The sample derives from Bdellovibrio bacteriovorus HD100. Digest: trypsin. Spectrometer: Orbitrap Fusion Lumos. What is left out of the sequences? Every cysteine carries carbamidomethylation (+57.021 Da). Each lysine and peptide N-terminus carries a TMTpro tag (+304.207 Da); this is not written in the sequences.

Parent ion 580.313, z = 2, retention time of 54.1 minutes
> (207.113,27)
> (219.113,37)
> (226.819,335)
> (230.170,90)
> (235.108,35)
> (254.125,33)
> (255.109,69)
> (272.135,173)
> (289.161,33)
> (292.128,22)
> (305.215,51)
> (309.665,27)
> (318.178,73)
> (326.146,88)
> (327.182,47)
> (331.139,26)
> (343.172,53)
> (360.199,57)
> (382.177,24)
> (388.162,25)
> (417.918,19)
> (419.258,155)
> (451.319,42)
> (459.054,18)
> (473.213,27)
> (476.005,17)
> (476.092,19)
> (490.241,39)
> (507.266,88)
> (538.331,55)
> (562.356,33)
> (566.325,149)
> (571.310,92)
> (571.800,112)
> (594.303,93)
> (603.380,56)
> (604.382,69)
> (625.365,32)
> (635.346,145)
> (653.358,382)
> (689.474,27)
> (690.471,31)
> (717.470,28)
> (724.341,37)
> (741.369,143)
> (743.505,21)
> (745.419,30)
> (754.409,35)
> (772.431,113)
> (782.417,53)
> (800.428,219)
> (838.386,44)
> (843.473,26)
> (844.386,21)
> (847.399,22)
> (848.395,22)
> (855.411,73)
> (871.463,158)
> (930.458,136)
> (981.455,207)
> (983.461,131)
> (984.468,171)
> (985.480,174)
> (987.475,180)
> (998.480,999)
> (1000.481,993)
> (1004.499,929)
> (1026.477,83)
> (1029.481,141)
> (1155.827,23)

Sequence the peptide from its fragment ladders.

The neutral mass of the precursor (m/z 580.313, 2+) is 1158.611 Da.

Beginning at water plus a proton (19.018), read the y ions from the C-terminus:
y2 289.161: +270.143 = a gap that may be N + R (this step gives no order)
y3 360.199: +71.038 = A
y4 507.266: +147.067 = F
y5 594.303: +87.037 = S
y6 741.369: +147.066 = F
Subtracting the last y ion from MH+: 418.25 = N with the terminal +304.21

b series, N-terminal end first, starting from the mass of a proton (1.007):
b1 419.258: +418.251 = N with the terminal +304.21
b2 566.325: +147.067 = F
b3 653.358: +87.033 = S
b4 800.428: +147.070 = F
b5 871.463: +71.035 = A
Remaining mass between the last b ion and MH+ - H2O: 270.15 = a gap that may be N + R (this step gives no order)

So far the sequence reads NFSFA(270.143 Da), with masses in place of the unread parts.

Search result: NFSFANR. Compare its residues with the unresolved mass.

The gap of 270.143 is NR, calculated 270.144.
Total: 1158.611 Da calculated, 1158.611 Da from the precursor.

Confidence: 0.99
Assigned peaks: y_2-NH3 = 272.135 | y_2 = 289.161 | whole tag = 305.215 | y_3-NH3 = 343.172 | y_3 = 360.199 | internal FSF = 382.177 | b_1 = 419.258 | y_4-NH3 = 490.241 | y_4 = 507.266 | a_2 = 538.331 | b_2 = 566.325 | prec-H2O(2+) = 571.310 | prec-NH3(2+) = 571.800 | y_5 = 594.303 | a_3 = 625.365 | b_3-H2O = 635.346 | b_3 = 653.358 | y_6-NH3 = 724.341 | y_6 = 741.369 | a_4 = 772.431 | b_4-H2O = 782.417 | b_4 = 800.428 | a_5 = 843.473 | b_5 = 871.463